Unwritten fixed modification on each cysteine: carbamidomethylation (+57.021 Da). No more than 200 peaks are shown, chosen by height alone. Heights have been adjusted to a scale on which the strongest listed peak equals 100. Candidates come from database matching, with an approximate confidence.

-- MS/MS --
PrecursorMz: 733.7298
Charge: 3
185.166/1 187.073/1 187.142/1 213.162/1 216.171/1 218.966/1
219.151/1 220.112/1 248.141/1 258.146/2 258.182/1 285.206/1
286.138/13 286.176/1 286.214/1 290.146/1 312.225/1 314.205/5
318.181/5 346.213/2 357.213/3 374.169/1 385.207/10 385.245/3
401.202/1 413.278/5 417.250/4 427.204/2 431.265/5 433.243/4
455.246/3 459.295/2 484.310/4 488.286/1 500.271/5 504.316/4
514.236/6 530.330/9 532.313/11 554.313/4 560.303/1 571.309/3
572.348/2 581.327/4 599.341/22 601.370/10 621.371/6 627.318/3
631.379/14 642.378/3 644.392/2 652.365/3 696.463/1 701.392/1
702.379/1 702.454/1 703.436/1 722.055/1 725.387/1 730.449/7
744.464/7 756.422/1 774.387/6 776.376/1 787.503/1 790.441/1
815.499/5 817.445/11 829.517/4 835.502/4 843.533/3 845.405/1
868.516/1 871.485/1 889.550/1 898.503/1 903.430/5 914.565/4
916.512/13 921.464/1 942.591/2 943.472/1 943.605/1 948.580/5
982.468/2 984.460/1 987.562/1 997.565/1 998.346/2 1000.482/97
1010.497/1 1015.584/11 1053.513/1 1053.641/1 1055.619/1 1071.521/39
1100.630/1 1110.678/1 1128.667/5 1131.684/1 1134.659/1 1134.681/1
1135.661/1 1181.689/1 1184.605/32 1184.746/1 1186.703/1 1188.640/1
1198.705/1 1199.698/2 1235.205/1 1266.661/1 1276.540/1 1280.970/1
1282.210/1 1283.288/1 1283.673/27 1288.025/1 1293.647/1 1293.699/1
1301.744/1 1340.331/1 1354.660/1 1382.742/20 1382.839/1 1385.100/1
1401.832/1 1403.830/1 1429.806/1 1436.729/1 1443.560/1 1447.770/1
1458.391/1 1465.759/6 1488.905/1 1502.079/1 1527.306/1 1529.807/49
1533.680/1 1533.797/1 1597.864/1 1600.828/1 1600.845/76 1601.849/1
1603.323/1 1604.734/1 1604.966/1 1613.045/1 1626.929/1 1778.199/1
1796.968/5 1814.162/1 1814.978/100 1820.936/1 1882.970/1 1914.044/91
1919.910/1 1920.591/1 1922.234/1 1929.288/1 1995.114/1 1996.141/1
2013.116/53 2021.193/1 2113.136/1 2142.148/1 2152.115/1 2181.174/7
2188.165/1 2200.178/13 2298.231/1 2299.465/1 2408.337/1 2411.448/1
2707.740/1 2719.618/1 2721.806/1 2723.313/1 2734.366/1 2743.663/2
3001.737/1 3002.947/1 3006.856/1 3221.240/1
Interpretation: GEVVK(+86.04)AFVVLAPEFLSHDR - probable
Mods: hydroxyisobutyrylation on K5
Molecular formula: C102H159N25O29
Monoisotopic mass: 2198.1736 Da
Error: -2.7 ppm
Explained intensity: 80%
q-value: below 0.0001
Measured neutral mass: 2198.168 Da
Ions assigned:
y15	1814.978
y8	1000.482
y16	1914.044
y14	1600.845
y17	2013.116
y13	1529.807
y9	1071.521
y10	1184.605
y11	1283.673
b5	599.341
y12	1382.742
b3	286.138
b8	916.512
VK(+86.04)AF internal	532.313
b7	817.445
b9	1015.584
b4	385.207
y6	774.387
y4	514.236
y7	903.430
VK(+86.04) internal	314.205
b10	1128.667
AFV internal	318.181
VVK(+86.04) internal	413.278
y15-H2O	1796.968
b5-H2O	581.327
K(+86.04)AF internal	433.243
VVK(+86.04)A internal	484.310
AFVV internal	417.250
VK(+86.04)A internal	385.245
y5	627.318
b6-H2O	652.365
a4	357.213
a3	258.146
FVV internal	346.213
y8-H2O	982.468
FVVL internal	459.295
b11	1199.698
y3	427.204
PEF internal	374.169
K(+86.04)A internal	286.176
y17-H2O	1995.114
y2	290.146
VK(+86.04)-CO internal	286.214
VVL internal	312.225
b8-H2O	898.503
y18	2142.148
K(+86.04)A-CO internal	258.182
y9-H2O	1053.513
b9-H2O	997.565
b11-H2O	1181.689
y14 M+1	1601.849
b2	187.073

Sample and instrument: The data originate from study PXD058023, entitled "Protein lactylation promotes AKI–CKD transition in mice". The biological source of the sample is Mus musculus. Sample conditions: material: kidney. Enzyme: trypsin. The mass spectrometer was timsTOF Pro. The software merged each recognised isotope cluster into one peak at charge 1.